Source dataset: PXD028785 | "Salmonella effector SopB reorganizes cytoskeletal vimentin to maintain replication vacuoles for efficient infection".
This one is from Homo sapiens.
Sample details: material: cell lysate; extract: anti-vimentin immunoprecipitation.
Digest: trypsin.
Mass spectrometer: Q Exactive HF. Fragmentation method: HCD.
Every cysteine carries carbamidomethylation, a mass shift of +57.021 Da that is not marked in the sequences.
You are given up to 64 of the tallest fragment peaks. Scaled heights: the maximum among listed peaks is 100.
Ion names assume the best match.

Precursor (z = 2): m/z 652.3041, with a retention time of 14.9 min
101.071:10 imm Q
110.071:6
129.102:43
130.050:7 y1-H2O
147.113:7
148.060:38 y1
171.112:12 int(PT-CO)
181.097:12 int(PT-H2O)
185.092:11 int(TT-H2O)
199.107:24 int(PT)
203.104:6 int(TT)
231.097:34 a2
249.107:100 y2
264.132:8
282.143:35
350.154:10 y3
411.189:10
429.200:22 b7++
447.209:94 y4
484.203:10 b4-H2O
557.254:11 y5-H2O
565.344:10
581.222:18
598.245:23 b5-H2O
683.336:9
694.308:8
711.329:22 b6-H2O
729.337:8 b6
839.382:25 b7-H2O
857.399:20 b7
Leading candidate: EEKDNIQPTTE
Assignment confidence: confident
Chemical formula: C53H86N14O24
Share of listed intensity explained: 77%
Source protein: Thyroid hormone receptor-associated protein 3 (THRAP3, Q9Y2W1)
Protein's organism: Homo sapiens
Measured neutral mass: 1302.594 Da